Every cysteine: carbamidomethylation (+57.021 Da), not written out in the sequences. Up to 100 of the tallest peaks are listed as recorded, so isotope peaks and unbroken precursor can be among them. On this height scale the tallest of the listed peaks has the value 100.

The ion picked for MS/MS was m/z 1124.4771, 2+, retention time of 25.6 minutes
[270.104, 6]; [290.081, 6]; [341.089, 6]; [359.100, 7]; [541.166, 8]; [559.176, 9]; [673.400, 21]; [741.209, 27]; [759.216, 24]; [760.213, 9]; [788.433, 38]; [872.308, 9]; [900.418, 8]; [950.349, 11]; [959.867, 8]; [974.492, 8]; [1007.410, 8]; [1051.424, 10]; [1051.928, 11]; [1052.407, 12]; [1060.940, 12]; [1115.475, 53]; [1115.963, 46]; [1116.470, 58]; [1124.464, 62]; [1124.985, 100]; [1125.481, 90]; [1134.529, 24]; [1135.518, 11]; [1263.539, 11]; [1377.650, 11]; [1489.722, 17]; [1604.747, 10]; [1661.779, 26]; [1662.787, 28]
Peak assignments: y6 673.400, y7 788.433, y9 974.492, y10 1134.529, y11 1263.539, y13 1489.722, y14 1604.747, y15 1661.779, b2 290.081, b6 759.216, b7 872.308, b18++ 1051.424, b6-H2O 741.209, b16-H2O++ 950.349, b17-NH3++ 1007.410, precursor-H2O++ 1115.475, precursor-NH3++ 1115.963, b6 isotope 760.213, b18++ isotope 1051.928, precursor-NH3++ isotope 1116.470, y15 isotope 1662.787
Leading candidate: ECCHGDLLECADDRADLAK, almost certain
Molecular formula: C88H142N28O35S3
Backbone bonds with an ion: 11 of 18
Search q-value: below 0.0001
Order taken from the database: E1-C2, C3-H4, A11-D12, R14-A18

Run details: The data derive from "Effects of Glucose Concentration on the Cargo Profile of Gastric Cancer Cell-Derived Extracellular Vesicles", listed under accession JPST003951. This sample is of Mus musculus origin. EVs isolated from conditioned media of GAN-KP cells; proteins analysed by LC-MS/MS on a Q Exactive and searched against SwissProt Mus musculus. Sample details: strain: GAN-KP gastric cancer cells; material: extracellular vesicles from conditioned medium. Proteins were proteolysed with trypsin. Data acquired on Q Exactive.